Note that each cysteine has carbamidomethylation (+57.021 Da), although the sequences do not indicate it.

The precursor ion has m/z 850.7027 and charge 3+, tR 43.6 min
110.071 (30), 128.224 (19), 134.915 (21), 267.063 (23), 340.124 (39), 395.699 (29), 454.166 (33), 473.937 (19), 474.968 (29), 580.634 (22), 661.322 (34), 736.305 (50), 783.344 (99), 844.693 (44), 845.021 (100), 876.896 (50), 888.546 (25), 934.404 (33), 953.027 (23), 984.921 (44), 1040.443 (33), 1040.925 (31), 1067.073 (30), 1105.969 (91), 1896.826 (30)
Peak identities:
| m/z | ion |
|---|---|
| 395.699 | y6 2+ |
| 661.322 | y11 2+ |
| 876.896 | y15 2+ |
| 934.404 | y16 2+ +D |
| 984.921 | y17 2+ +T |
| 1105.969 | y19 2+ +NQ |
| 783.344 | y20 3+ +H |
| 340.124 | b3 +SDH |
| 454.166 | b4 +N |
| 1040.443 | y18-NH3 2+ |
| 844.693 | prec-H2O 3+ |
| 845.021 | prec-NH3 3+ |
| 110.071 | immonium H |
Assignment: SDHNQTDNSTEAPTFDRGECIR
Assignment confidence: probable
Competing matches: n/a
Theoretical neutral mass: 2549.0837 Da | Precursor error: +1.0 ppm | Share of listed intensity explained: 67% | Backbone bonds with an ion: 8 of 21 | Measured neutral mass: 2549.086 Da | Residues the ladder does not order: S1-D2, N8-E11, A12-D16, R17-R22

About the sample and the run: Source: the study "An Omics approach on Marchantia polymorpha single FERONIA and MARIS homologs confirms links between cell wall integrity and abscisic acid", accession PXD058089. Taxon: Marchantia polymorpha. Recorded for this sample: run type: fraction series; material: thallus with rhizoids; pooled conditions: Tak-1, Tak-2, Mpfer-1, Mpmri-1; extract: strong cation exchange fractionation; fraction: SCX fraction 8. Proteins were digested with trypsin. Acquisition details: instrument Q Exactive Plus, fragmentation HCD.